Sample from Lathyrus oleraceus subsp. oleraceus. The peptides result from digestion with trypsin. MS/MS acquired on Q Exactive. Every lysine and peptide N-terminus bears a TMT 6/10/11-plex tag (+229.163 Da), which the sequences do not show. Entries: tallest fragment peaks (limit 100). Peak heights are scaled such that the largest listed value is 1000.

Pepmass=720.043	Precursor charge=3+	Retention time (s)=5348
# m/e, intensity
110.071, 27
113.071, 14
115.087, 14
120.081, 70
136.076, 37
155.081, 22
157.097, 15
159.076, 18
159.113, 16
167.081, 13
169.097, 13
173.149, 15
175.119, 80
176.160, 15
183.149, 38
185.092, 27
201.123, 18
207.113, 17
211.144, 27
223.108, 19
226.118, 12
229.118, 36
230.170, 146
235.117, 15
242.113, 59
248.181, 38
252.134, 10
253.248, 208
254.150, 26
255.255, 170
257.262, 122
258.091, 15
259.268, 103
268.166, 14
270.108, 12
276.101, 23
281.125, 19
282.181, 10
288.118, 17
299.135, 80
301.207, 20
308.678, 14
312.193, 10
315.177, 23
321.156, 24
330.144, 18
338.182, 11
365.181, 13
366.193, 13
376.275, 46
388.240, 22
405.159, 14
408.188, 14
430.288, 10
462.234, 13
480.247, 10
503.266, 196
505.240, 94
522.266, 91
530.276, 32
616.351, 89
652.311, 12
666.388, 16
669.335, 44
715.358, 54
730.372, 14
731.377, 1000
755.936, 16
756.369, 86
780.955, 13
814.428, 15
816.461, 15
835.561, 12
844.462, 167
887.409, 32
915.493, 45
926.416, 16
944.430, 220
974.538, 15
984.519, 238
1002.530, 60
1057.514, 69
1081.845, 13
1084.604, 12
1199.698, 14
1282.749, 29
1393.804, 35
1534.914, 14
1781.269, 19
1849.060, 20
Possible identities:
1) ASDLDIASVLGMSFPSYR (almost certain, 99%)
Molecular formula: C93[13C]4H153N22[15N]O30S | Monoisotopic mass: 2157.0979 Da | Explained intensity: 65% | Cleavages seen: 16 of 17 | Precursor neutral mass: 2157.107 Da | Order taken from the database: P15-S16
Fragment matches:
- y1, 175.119
- y2, 338.182
- y4, 522.266
- y5, 669.335
- y6, 756.369
- y7, 887.409
- y8, 944.430
- y9, 1057.514
- b1, 301.207
- b2, 388.240
- b3, 503.266
- b4, 616.351
- b5, 731.377
- b6, 844.462
- b7, 915.493
- b8, 1002.530
- y2-NH3, 321.156
- y3-NH3, 408.188
- y4-NH3, 505.240
- y5-NH3, 652.311
- y8-H2O, 926.416
- b8-H2O, 984.519
- a6, 816.461
- a8, 974.538
- PS-CO internal, 157.097
- AS internal, 159.076
- PS-H2O internal, 167.081
- PS internal, 185.092
- DL-CO internal, 201.123
- DL internal, 229.118
- GMS-H2O internal, 258.091
- GMS internal, 276.101
- F immonium, 120.081
- Y immonium, 136.076
- tag ion, 230.170